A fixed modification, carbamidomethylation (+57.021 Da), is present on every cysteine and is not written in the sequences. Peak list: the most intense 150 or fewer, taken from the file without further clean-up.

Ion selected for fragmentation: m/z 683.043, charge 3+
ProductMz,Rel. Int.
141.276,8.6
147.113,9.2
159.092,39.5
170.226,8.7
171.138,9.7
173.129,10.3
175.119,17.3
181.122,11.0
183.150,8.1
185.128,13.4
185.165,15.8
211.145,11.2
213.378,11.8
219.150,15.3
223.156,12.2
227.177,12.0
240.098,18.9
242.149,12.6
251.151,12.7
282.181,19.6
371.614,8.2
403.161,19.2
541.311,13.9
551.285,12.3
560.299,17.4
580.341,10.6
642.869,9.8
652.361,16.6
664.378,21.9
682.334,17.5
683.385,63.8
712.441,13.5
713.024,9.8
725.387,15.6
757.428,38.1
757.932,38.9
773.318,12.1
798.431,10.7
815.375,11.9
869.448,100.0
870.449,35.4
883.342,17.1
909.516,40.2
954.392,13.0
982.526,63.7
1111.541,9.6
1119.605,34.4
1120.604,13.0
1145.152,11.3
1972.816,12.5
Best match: QQYLPLALHLASEFFLR at M+1 - highly likely, 90%
Chemical formula: C98H148N24O24 | Monoisotopic mass: 2045.1098 Da
Labelled peaks:
ion	m/z
y7	869.448
y8	982.526
b8-H2O	909.516
y13(2+) isotope	757.932
y13(2+)	757.428
y7 isotope	870.449
y9	1119.605
int. PLA	282.181
b3-NH3	403.161
b2-NH3	240.098
y9(2+)	560.299
y1	175.119
y11(2+)	652.361
b6-H2O	725.387
int. LA	185.128
y9 isotope	1120.604
int. LH	251.151
y9-H2O(2+)	551.285
int. LH-CO	223.156
int. LP	211.145
b10-H2O(2+)	580.341
int. LP-CO	183.150

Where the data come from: The sample originates from Homo sapiens. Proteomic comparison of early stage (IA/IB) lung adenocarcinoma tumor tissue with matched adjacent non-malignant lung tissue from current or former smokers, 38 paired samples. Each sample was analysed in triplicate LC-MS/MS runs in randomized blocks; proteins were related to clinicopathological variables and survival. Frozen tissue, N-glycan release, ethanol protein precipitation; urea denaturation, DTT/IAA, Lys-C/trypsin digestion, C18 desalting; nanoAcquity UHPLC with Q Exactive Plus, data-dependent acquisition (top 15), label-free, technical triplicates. Proteolysis: trypsin. Peptides were fragmented with HCD.